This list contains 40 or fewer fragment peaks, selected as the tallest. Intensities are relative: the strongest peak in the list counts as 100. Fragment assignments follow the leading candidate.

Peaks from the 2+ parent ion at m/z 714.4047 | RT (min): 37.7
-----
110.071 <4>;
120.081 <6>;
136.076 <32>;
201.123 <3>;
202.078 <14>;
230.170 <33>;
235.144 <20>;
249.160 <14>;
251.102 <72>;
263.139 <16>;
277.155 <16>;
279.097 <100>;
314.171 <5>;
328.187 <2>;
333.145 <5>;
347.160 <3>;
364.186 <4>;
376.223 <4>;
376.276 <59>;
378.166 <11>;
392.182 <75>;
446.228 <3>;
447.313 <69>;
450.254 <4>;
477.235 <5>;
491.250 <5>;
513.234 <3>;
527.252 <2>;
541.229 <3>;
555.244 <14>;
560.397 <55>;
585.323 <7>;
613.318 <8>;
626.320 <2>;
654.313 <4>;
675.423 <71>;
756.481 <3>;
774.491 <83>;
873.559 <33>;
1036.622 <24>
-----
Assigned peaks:
279.097 → b2
774.491 → y5
392.182 → b3
251.102 → a2
675.423 → y4
447.313 → y2
376.276 → y1
560.397 → y3
873.559 → y6
230.170 → cleaved tag
136.076 → immonium Y
1036.622 → y7
235.144 → YV-CO internal
277.155 → YI internal
263.139 → YV internal
555.244 → b4
249.160 → YI-CO internal
314.171 → VVD internal
477.235 → YVVD internal
364.186 → a3
654.313 → b5
376.223 → IYV internal
756.481 → y5-H2O
527.252 → a4
626.320 → a5
328.187 → VDL internal
First choice: DYIYVVDLAK(+229.16)
Reliability: 99%
Intensity explained: 91%
Bonds covered: 8 of 9
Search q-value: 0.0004
Neutral mass: 1426.795 Da

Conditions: The sample analysed here came from Chryseobacterium sp. P567. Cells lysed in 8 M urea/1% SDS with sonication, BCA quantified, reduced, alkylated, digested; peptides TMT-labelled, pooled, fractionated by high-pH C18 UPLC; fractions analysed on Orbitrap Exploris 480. Sample details: strain: WX1; material: cells; time: 24 h; medium: doxycycline degradation medium. For digestion, trypsin was used. Recorded with HCD fragmentation (instrument: Orbitrap Exploris 480).